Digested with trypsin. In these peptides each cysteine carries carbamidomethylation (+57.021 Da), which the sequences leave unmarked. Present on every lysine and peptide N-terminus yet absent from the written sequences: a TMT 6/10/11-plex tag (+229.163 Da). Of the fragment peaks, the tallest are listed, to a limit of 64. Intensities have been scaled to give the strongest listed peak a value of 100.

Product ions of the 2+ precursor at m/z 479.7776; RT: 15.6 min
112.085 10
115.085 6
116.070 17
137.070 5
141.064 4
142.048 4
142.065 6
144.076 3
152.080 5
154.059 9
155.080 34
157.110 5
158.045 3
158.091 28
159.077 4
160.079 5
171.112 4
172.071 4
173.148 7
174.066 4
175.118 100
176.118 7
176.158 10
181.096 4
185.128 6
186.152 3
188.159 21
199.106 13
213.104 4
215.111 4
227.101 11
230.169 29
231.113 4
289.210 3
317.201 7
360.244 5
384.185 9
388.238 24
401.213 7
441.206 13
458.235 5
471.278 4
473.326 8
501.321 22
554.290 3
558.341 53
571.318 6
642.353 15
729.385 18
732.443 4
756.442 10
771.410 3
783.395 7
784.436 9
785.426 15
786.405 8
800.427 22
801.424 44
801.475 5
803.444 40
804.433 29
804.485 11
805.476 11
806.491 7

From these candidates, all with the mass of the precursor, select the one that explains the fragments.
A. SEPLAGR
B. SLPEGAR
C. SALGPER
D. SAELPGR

Answer: C, SALGPER.

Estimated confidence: 98%
Peaks accounted for: 175.12 y(1) | 558.34 b(4) | 230.17 whole tag | 158.09 y(1)-NH3 | 388.24 b(2) | 501.32 b(3) | 642.35 y(6) | 441.21 y(4)-NH3 | 112.09 Imm-R-NH3 | 756.44 a(6) | 384.19 y(3)-NH3 | 784.44 b(6) | 473.33 a(3) | 317.20 b(1) | 401.21 y(3) | 571.32 y(5) | 360.24 a(2) | 458.24 y(4) | 554.29 y(5)-NH3